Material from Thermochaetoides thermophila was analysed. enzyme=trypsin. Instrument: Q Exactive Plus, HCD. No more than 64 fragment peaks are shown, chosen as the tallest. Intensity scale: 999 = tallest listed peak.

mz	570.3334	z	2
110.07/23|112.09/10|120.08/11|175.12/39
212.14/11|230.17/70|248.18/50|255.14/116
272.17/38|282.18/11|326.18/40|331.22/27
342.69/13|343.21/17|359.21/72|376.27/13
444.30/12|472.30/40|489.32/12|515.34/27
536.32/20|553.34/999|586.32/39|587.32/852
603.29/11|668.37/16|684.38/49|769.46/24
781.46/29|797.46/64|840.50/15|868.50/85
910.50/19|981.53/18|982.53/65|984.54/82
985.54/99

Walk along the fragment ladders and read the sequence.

Converting the precursor at m/z 570.3334 (2+) to neutral mass gives 1138.652 Da.

Starting from water plus a proton (19.018), the y series reads from the C-terminus:
y1 175.12: +156.10 = R
y2 272.17: +97.05 = P
y3 343.21: +71.04 = A
y5 553.34: +210.13 = a gap (could be L/I + P, in either order)
y6 668.37: +115.03 = D
y7 781.46: +113.09 = L/I
Gap from the last y ion to MH+: 358.20 = E with the terminal +229.16

b-ion series, N-terminus onward, starting at 1.007 (a proton):
b1 359.21: +358.20 = E with the terminal +229.16
b2 472.30: +113.09 = L/I
b3 587.32: +115.02 = D
b4 684.38: +97.06 = P
b5 797.46: +113.08 = L/I
b6 868.50: +71.04 = A
Remaining mass between the last b ion and MH+ - H2O: 253.15 = a gap (could be P + R, in either order)

Answer: the peptide is (tmt)-EIDPIAPR, with calculated mass 1138.655 Da. Telling L from I takes more than these masses.

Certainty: firm, 99%
What each peak is: 553.34 -> y5, 587.32 -> b3, 255.14 -> y2-NH3, 868.50 -> b6, 359.21 -> b1, 230.17 -> intact tag, 797.46 -> b5, 684.38 -> b4, 472.30 -> b2, 326.18 -> y3-NH3, 175.12 -> y1, 272.17 -> y2, 781.46 -> y7, 331.22 -> a1, 769.46 -> a5, 536.32 -> y5-NH3, 343.21 -> y3, 668.37 -> y6, 840.50 -> a6, 444.30 -> a2, 282.18 -> PIA internal, 112.09 -> R-NH3 immonium